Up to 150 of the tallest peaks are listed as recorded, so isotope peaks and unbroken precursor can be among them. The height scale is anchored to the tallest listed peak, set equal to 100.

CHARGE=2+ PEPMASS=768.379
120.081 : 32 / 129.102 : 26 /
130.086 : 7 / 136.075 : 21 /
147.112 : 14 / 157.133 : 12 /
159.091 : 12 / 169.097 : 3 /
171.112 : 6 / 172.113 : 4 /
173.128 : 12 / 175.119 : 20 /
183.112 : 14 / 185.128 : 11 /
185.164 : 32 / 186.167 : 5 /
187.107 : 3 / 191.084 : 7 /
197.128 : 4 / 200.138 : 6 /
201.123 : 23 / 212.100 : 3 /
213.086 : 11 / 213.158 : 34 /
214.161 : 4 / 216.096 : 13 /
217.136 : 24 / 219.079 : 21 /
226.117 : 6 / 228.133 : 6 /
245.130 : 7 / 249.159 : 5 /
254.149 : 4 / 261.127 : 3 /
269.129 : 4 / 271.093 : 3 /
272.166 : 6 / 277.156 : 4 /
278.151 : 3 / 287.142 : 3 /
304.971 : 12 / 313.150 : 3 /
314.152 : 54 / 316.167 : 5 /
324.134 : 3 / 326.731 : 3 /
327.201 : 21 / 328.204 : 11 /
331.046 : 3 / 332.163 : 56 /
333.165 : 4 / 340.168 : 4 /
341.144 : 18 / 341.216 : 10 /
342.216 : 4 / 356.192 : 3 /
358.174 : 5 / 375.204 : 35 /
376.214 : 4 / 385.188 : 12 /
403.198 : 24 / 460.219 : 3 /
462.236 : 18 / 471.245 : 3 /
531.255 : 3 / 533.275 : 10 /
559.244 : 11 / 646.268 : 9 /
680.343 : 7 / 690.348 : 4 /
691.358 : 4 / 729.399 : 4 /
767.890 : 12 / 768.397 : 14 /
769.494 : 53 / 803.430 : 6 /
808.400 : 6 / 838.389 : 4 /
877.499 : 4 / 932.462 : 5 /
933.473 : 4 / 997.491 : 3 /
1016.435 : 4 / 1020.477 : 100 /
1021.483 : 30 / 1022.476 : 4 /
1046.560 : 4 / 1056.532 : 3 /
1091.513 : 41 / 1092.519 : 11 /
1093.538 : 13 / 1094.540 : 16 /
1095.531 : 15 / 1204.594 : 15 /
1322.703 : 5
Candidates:
1) ISMLAPDQFASPMK 0.99
Mods: none | Molecular formula: C68H110N16O20S2 | Explained intensity: 57% | Cleavages seen: 11 of 13 | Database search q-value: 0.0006 | Measured neutral mass: 1534.743 Da
Peaks accounted for:
120.08  Imm-F
129.10  y1-H2O
130.09  y1-NH3
147.11  y1
157.13  internal LA-CO
169.10  internal AP
173.13  a2
183.11  b2-H2O
185.13  internal LA
191.08  internal SM-CO
201.12  b2
213.09  internal PD
217.14  internal ML-CO
219.08  internal SM
245.13  internal ML
261.13  y2-NH3
278.15  y2
314.15  b3-H2O
316.17  internal MLA
332.16  b3
333.17  b3 isotope
341.14  internal PDQ
358.17  y3-NH3
375.20  y3
403.20  internal SMLA
462.24  y4
533.28  y5
680.34  y6
808.40  y7
1020.48  y9
1021.48  y9 isotope
1091.51  y10
1092.52  y10 isotope
1204.59  y11

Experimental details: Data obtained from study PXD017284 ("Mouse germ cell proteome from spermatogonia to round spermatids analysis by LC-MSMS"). Taxon: Mus musculus. Conditions of this sample: material: male germ cells; fraction: fraction 4. enzyme=trypsin. MS instrument: Q Exactive HF | fragmentation: HCD.